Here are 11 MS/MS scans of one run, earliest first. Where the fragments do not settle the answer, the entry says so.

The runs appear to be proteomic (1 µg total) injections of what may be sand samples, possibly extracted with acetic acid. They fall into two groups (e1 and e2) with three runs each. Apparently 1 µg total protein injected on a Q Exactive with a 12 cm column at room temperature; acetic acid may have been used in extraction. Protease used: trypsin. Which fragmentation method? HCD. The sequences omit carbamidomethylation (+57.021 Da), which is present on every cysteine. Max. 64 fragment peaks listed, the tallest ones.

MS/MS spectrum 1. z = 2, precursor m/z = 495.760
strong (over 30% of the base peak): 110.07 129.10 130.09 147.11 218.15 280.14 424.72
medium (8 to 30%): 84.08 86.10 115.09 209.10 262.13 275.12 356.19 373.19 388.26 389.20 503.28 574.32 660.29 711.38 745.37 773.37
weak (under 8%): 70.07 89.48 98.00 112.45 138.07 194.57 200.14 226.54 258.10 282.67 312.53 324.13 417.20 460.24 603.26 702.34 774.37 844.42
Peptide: AAHHADGLAK
ID confidence: 99%
Chemical formula: C42H67N15O13; Share of listed intensity explained: 89%; Order not shown by the fragments: none
Fragment matches: immonium K-NH3 at 84.08, immonium L/I at 86.10, immonium H at 110.07, a2 at 115.09, y1-H2O at 129.10, y1-NH3 at 130.09, y1 at 147.11, y2-H2O at 200.14, AH internal at 209.10, y2 at 218.15, b3-H2O at 262.13, HH internal at 275.12, b3 at 280.14, HAD internal at 324.13, y7(2+) at 356.19, y4 at 388.26, a4 at 389.20, b4 at 417.20, y8(2+) at 424.72, y9(2+) at 460.24, y5 at 503.28, y6 at 574.32, b6 at 603.26, b7 at 660.29, y7 at 711.38, a8 at 745.37, b8 at 773.37

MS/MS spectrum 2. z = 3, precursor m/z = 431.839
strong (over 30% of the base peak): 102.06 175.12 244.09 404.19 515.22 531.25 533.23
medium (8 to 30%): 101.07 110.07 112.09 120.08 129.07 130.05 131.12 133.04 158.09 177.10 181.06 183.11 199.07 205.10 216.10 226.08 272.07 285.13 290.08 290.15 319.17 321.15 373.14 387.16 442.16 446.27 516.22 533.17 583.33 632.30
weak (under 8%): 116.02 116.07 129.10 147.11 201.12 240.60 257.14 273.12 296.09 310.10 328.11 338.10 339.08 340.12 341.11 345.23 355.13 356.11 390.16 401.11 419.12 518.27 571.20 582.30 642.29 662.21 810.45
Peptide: NEECEVENDR
ID confidence: 99%
Chemical formula: C48H76N16O24S; Share of listed intensity explained: 59%; Order not shown by the fragments: N1-E2
Fragment matches: immonium E at 102.06, immonium R-NH3 at 112.09, immonium C(cam) at 133.04, y1-NH3 at 158.09, y1 at 175.12, a2 at 216.10, b2-H2O at 226.08, b2 at 244.09, EC-H2O internal at 272.07, y2-NH3 at 273.12, EC internal at 290.08, y2 at 290.15, b3-H2O at 355.13, b3-NH3 at 356.11, b3 at 373.14, y3-NH3 at 387.16, EEC-H2O internal at 401.11, y3 at 404.19, EEC internal at 419.12, y4-H2O at 515.22, b4 at 533.17, y4 at 533.23, y5 at 632.30, b5 at 662.21

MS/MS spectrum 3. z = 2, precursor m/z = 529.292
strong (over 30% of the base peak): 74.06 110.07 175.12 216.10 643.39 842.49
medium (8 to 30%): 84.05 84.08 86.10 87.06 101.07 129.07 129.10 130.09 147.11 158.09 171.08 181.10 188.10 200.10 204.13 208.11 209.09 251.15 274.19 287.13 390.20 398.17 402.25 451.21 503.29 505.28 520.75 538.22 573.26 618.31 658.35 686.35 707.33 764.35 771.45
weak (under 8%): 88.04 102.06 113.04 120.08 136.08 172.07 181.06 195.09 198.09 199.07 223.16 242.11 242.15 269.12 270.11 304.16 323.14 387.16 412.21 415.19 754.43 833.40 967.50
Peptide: TNAQIQQVR
ID confidence: 99%
Chemical formula: C43H76N16O15; Share of listed intensity explained: 42%; Order not shown by the fragments: T1-N2, I5-Q6
Fragment matches: a1 at 74.06, immonium Q-NH3 at 84.05, immonium L/I at 86.10, immonium N at 87.06, immonium Q at 101.07, y1-NH3 at 158.09, y1 at 175.12, a2 at 188.10, b2-H2O at 198.09, b2-NH3 at 199.07, b2 at 216.10, b3-H2O at 269.12, b3-NH3 at 270.11, y2 at 274.19, b3 at 287.13, b4-NH3 at 398.17, y3 at 402.25, b4 at 415.19, y5 at 643.39, y6-NH3 at 754.43, y6 at 771.45, y7 at 842.49
Probable second peptide in the scan: RDDVSLHGSDATSAR (3+), giving b3 at 387.16, y5 at 505.28, b5 at 573.26, b6 at 686.35, y7 at 707.33, y8 at 764.35

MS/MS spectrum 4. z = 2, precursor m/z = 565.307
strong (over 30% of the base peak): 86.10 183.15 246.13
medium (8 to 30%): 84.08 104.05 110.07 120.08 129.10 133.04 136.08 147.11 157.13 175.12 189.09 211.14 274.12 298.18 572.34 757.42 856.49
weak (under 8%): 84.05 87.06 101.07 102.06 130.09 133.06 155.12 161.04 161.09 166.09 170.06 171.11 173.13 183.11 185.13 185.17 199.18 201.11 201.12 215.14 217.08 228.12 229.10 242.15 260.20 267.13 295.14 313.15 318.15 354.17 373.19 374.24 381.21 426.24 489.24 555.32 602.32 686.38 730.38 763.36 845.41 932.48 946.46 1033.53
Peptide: CIVANPTNLK
ID confidence: 99%
Chemical formula: C48H84N14O15S; Share of listed intensity explained: 53%; Order not shown by the fragments: C1-I2, P6-T7
Fragment matches: immonium K-NH3 at 84.08, immonium L/I at 86.10, immonium N at 87.06, y1-H2O at 129.10, y1-NH3 at 130.09, a1 at 133.04, y1 at 147.11, VA internal at 171.11, a2 at 246.13, y2 at 260.20, b2 at 274.12, NPT-H2O internal at 295.14, NPT internal at 313.15, b3 at 373.19, y3 at 374.24, PTNL internal at 426.24, y5-NH3 at 555.32, y5 at 572.34, y6 at 686.38, y7 at 757.42, y8 at 856.49

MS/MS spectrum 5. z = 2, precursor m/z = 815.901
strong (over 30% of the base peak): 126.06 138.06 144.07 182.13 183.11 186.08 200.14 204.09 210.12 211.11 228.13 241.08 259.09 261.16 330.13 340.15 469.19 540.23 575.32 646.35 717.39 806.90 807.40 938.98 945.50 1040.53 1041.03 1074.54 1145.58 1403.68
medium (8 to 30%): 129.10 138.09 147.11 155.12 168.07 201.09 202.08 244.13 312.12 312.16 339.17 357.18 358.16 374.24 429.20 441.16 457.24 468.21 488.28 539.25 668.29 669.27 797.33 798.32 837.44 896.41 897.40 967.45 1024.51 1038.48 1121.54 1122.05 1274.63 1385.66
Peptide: QVEEAEEVAASNLNK
ID confidence: 99%
Chemical formula: C67H111N19O28; Share of listed intensity explained: 67%; Order not shown by the fragments: Q1-V2, E7-V8
Fragment matches: y1-H2O at 129.10, y1 at 147.11, a2 at 200.14, EA internal at 201.09, SN internal at 202.08, b2-H2O at 210.12, b2-NH3 at 211.11, b2 at 228.13, EE-H2O internal at 241.08, y2-NH3 at 244.13, EE internal at 259.09, y2 at 261.16, EEA-H2O internal at 312.12, EEA internal at 330.13, b3-H2O at 339.17, b3-NH3 at 340.15, b3 at 357.18, VEE internal at 358.16, y3 at 374.24, VEEA internal at 429.20, b4-H2O at 468.21, b4-NH3 at 469.19, y4 at 488.28, b5-H2O at 539.25, b5-NH3 at 540.23, y5 at 575.32, y6 at 646.35, b6-H2O at 668.29, b6-NH3 at 669.27, y7 at 717.39, b7-H2O at 797.33, b7-NH3 at 798.32, parent-H2O(2+) at 806.90, parent-H2O(2+)+i at 807.40, b8-H2O at 896.41, y9 at 945.50, b9-H2O at 967.45, b10-H2O at 1038.48, y10 at 1074.54, y11 at 1145.58, y12 at 1274.63, y13-H2O at 1385.66, y13 at 1403.68

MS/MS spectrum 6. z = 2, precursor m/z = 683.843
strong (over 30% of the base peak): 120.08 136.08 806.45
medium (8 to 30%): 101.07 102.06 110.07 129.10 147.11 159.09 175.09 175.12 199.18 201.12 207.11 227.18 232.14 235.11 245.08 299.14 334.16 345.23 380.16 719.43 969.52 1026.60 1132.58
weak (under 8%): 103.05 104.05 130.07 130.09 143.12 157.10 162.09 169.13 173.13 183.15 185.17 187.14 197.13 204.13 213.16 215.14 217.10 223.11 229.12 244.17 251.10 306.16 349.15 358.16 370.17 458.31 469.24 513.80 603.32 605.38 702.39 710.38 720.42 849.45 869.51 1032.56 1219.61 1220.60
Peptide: FSYYSNFLIGR
ID confidence: 99%
Chemical formula: C66H91N15O17; Share of listed intensity explained: 63%; Order not shown by the fragments: none
Fragment matches: immonium F at 120.08, immonium Y at 136.08, y1 at 175.12, LI-CO internal at 199.18, a2 at 207.11, b2-H2O at 217.10, SY-CO internal at 223.11, LI internal at 227.18, y2 at 232.14, b2 at 235.11, SY internal at 251.10, y3 at 345.23, SNF internal at 349.15, a3 at 370.17, b3-H2O at 380.16, y4 at 458.31, y5 at 605.38, y6-NH3 at 702.39, y6 at 719.43, y7 at 806.45, y8 at 969.52, y9 at 1132.58, y10 at 1219.61

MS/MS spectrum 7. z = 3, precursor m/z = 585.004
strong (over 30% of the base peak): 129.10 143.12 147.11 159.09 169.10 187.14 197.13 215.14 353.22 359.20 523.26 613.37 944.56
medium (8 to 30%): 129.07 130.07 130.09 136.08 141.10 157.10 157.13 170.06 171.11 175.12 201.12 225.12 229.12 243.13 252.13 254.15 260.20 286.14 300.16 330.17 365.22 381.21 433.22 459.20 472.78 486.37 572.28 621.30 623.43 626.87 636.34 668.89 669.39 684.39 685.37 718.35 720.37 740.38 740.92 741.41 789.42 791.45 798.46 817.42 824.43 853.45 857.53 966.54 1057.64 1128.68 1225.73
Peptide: EIGVEPALSSFHLIIK
ID confidence: 99%
Chemical formula: C82H133N19O23; Share of listed intensity explained: 42%; Order not shown by the fragments: E1-I2, V4-E5, S10-H12
Fragment matches: y1-H2O at 129.10, y1-NH3 at 130.09, y1 at 147.11, y3(2+) at 187.14, a2 at 215.14, b2-H2O at 225.12, b2 at 243.13, y2 at 260.20, GVE internal at 286.14, b3 at 300.16, b4-H2O at 381.21, SSFH internal at 459.20, y8(2+) at 472.78, y4 at 486.37, y11(2+) at 613.37, y12-H2O(2+) at 668.89, y12-H2O(2+)+i at 669.39, y7 at 857.53, y8 at 944.56, y9 at 1057.64, y10 at 1128.68, y11 at 1225.73

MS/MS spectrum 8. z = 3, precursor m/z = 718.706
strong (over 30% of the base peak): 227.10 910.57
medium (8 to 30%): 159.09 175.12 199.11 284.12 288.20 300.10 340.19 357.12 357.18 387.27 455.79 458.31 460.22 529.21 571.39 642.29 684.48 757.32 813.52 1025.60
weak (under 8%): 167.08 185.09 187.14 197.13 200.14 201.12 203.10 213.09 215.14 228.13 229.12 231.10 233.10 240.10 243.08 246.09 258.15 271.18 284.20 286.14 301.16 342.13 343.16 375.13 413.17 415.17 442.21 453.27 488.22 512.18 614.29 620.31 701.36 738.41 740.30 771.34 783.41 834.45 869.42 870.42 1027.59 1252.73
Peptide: EMGGLPEGMNLDPELLAVLR
ID confidence: 99%
Chemical formula: C93H156N24O30S2; Share of listed intensity explained: 74%; Order not shown by the fragments: E1-G4, P6-G8, N10-L11
Fragment matches: y1 at 175.12, DP-CO internal at 185.09, PE-CO internal at 199.11, NL-CO internal at 200.14, LD-CO internal at 201.12, DP internal at 213.09, PE internal at 227.10, NL internal at 228.13, LD internal at 229.12, a2 at 233.10, b2-H2O at 243.08, MN internal at 246.09, y2-NH3 at 271.18, PEG internal at 284.12, LAV internal at 284.20, y2 at 288.20, b3-H2O at 300.10, LPE internal at 340.19, DPE internal at 342.13, NLD internal at 343.16, b4-H2O at 357.12, b4 at 375.13, y3 at 387.27, PEGM internal at 415.17, PELL internal at 453.27, y8(2+) at 455.79, y4 at 458.31, a5 at 460.22, b5 at 488.22, PEGMN internal at 529.21, y5 at 571.39, PEGMNL internal at 642.29, y6 at 684.48, b8 at 771.34, y7 at 813.52, y8 at 910.57, y9 at 1025.60, y11 at 1252.73

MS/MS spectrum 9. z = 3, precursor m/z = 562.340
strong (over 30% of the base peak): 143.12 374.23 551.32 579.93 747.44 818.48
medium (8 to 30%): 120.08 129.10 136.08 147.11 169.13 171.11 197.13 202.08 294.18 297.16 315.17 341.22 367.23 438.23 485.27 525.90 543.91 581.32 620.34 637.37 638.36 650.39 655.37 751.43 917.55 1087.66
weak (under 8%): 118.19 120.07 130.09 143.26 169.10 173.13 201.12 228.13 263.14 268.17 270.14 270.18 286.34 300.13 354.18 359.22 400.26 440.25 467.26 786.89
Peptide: GLSNLIGIVAPVIGSFK
ID confidence: 99%
Chemical formula: C79H133N19O21; Share of listed intensity explained: 73%; Order not shown by the fragments: G1-L2, S3-L5, G14-S15
Fragment matches: immonium F at 120.08, y1-H2O at 129.10, y1-NH3 at 130.09, a2 at 143.12, y1 at 147.11, AP internal at 169.10, PV-CO internal at 169.13, b2 at 171.11, LS-CO internal at 173.13, PV internal at 197.13, LS internal at 201.12, SN internal at 202.08, NL internal at 228.13, VAP internal at 268.17, GIV internal at 270.18, y2 at 294.18, LSN-H2O internal at 297.16, LSN internal at 315.17, NLI internal at 341.22, b4-H2O at 354.18, y7(2+) at 374.23, y4 at 438.23, b5-H2O at 467.26, b5 at 485.27, y5 at 551.32, b6-NH3 at 581.32, b7-H2O at 637.37, b7-NH3 at 638.36, y6 at 650.39, b7 at 655.37, y7 at 747.44, b8-NH3 at 751.43, y8 at 818.48, y9 at 917.55, y11 at 1087.66

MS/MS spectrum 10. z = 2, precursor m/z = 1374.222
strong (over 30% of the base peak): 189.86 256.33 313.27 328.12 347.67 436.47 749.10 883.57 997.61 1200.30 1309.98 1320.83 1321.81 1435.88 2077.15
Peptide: TEDPDLPAFYYDPLINPIVLSNLK
ID confidence: 60%
Next best: anything else 40%
Fragment matches: b3-H2O at 328.12, y8 at 883.57, y9 at 997.61, y12 at 1320.83, y13 at 1435.88, y18 at 2077.15

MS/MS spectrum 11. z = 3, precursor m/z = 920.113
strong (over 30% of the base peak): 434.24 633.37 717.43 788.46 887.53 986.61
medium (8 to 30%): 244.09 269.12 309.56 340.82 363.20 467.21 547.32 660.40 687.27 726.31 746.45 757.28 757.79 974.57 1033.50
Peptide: GEYCMFNDDIQGTAAVVVAGLLASTR
ID confidence: 90%
Chemical formula: C118H188N32O40S2; Share of listed intensity explained: 60%; Order not shown by the fragments: G1-V16, S24-R26
Fragment matches: y3 at 363.20, y4 at 434.24, y5 at 547.32, y6 at 660.40, y7 at 717.43, y8 at 788.46, y9 at 887.53, y10 at 986.61